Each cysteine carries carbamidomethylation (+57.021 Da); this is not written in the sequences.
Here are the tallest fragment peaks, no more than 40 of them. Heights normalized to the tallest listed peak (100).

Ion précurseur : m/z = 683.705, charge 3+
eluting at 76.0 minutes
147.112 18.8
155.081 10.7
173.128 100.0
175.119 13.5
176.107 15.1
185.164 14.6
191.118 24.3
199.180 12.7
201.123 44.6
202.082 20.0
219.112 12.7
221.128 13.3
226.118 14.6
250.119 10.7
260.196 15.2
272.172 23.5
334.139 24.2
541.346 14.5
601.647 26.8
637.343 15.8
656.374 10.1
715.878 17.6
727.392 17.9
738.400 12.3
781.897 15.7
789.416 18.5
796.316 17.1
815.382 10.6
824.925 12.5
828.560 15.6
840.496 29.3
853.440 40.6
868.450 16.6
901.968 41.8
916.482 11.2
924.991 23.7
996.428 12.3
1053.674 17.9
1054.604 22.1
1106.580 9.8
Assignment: SLLDSNHNDPQTLQLILK
Est. probability: 0.90
Modified residues: none; Monoisotopic mass: 2048.0902 Da; Explained intensity: 34%; Bonds covered: 6 of 17; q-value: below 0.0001; Source protein: Armadillo repeat-containing protein 6 homolog (100119665, A0A7M7LLX3); Organism: Nasonia vitripennis; Measured neutral mass: 2048.093 Da
Explained peaks: 147.112 is y1, 260.196 is y2, 828.560 is y7, 1053.674 is y9, 868.450 is y15 2+, 924.991 is y16 2+, 201.123 is b2, 996.428 is b9, 916.482 is y16-NH3 2+, 173.128 is a2

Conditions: Derived from Nasonia vitripennis. The digestion used trypsin. Mass spectrometer used: Q Exactive HF.